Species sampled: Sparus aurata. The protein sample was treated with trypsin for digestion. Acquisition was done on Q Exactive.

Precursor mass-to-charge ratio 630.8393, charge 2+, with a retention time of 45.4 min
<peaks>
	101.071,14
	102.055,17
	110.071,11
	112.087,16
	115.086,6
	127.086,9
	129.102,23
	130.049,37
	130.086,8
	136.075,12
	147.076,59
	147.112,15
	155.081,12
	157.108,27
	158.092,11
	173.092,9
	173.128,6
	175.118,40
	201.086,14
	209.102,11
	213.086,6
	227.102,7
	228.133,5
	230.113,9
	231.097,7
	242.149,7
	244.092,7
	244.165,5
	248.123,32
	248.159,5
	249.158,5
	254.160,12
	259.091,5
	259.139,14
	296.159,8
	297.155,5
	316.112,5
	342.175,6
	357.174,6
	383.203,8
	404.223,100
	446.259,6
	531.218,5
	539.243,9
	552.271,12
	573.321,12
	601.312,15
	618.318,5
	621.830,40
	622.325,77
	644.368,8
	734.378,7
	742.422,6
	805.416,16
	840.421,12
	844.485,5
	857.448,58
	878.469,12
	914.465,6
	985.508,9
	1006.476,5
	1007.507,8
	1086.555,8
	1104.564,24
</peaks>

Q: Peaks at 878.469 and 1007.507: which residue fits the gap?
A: Measured gap 129.038 versus residue mass 129.043: a match to glutamate (E).

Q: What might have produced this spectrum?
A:
- RPEFIVDGATR | 99%

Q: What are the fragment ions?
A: 175.12 = y1, 404.22 = y4, 618.32 = y6, 878.47 = y8, 1007.51 = y9, 1104.56 = y10, 254.16 = b2, 383.20 = b3, 742.42 = b6, 857.45 = b7, 914.47 = b8, 985.51 = b9, 1086.56 = b10, 157.11 = y1-H2O, 158.09 = y1-NH3, 259.14 = y2-NH3, 840.42 = b7-NH3, 621.83 = precursor-H2O++, 622.33 = precursor-NH3++, 155.08 = internal AT-H2O, 173.09 = internal AT, 227.10 = internal PE, 230.11 = internal GAT, 244.09 = internal DGA, 102.06 = imm(E), 112.09 = imm(R-NH3)

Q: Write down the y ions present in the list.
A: y1, y4, y6, y8, y9 and y10.

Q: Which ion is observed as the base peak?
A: Identity of m/z 404.223: y4 - the last 4 residues (GATR), charge 1+.

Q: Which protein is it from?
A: Calpain-1 catalytic subunit (CAPN1, A0A671V5F1), residues 90 to 100; the same sequence is also encoded elsewhere (other genes: 1).